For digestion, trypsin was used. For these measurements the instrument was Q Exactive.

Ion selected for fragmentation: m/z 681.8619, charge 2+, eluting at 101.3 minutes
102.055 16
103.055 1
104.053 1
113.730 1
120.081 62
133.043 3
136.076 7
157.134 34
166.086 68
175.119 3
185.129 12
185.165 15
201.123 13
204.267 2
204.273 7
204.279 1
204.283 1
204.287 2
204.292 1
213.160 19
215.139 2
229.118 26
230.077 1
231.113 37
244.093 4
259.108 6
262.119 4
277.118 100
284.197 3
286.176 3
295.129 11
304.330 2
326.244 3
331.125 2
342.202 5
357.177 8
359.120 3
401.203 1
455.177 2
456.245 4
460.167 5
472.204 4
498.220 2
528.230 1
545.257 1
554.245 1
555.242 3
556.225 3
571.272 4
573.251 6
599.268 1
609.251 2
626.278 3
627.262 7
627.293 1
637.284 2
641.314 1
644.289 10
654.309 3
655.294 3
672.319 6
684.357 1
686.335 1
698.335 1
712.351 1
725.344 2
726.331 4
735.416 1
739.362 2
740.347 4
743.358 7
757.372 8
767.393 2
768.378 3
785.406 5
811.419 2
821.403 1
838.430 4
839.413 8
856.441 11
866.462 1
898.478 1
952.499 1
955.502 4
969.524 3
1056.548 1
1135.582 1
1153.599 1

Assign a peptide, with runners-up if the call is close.
AITDNELVLVEF (secure)

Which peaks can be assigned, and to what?
ion	m/z
y2-H2O	277.118
y1	166.086
immonium F	120.081
a2	157.134
int(VE)	229.118
int(LV)	213.160
immonium E	102.055
int(LV-CO)	185.165
int(VE-CO)	201.123
b2	185.129
b8	856.441
y2	295.129
b6	644.289
b8-NH3	839.413
b7	757.372
int(NEL)	357.177
b6-NH3	627.262
int(TDNE)	460.167
int(ELV)	342.202
b7-NH3	740.347
int(DNEL)	472.204
b8-H2O	838.430
int(NELV)	456.245
int(NE)	244.093
int(DNE)	359.120
b9	969.524
b3	286.176
b6-H2O	626.278
int(LVL)	326.244
int(TDN)	331.125
b7-H2O	739.362
int(IT)	215.139
b5-NH3	498.220
int(DN)	230.077
b4	401.203
b9-NH3	952.499

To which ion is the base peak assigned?
The annotation at m/z 277.118 is y2-H2O, which stands for the last 2 residues (EF), charge 1+ after loss of water.

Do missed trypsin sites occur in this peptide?
No missed sites.

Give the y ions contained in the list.
y1 and y2.

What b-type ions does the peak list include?
b2, b3, b4, b6, b7, b8 and b9.